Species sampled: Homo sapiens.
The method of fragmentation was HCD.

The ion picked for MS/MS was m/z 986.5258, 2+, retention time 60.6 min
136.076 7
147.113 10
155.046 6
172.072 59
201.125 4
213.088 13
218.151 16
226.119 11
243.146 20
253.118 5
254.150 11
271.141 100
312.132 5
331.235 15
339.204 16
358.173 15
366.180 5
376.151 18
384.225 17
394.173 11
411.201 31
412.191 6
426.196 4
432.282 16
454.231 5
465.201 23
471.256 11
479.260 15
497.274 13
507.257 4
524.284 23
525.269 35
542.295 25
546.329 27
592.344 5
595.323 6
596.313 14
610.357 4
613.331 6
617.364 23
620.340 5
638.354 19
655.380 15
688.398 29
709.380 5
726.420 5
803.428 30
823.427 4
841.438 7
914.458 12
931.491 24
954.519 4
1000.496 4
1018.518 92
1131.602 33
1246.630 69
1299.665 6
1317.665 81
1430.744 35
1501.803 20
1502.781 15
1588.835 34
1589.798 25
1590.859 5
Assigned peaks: 147.11 y1 | 218.15 y2 | 331.24 y3 | 432.28 y4 | 546.33 y5 | 617.36 y6 | 688.40 y7 | 803.43 y8 | 931.49 y9 | 1018.52 y10 | 1131.60 y11 | 1246.63 y12 | 1317.67 y13 | 1430.74 y14 | 1501.80 y15 | 1588.84 y16 | 172.07 b2 | 271.14 b3 | 384.23 b4 | 471.26 b5 | 542.30 b6 | 655.38 b7 | 726.42 b8 | 841.44 b9 | 954.52 b10 | 201.13 y2-NH3 | 914.46 y9-NH3 | 1000.50 y10-H2O | 1299.67 y13-H2O | 155.05 b2-NH3 | 454.23 b5-NH3 | 524.28 b6-H2O | 525.27 b6-NH3 | 638.35 b7-NH3 | 709.38 b8-NH3 | 823.43 b9-H2O | 243.15 a3 | 358.17 internal AANT
Possible identities:
1) GNVISALADLSQDAANTLAK, confident, 99%
Mods: none; Chemical formula: C83H142N24O31; Calculated monoisotopic mass: 1971.0273 Da; Precursor mass error: +4.9 ppm; Intensity explained: 77%; Organism: Homo sapiens; Neutral mass: 1971.037 Da; Residues whose order the peaks leave open: G1-N2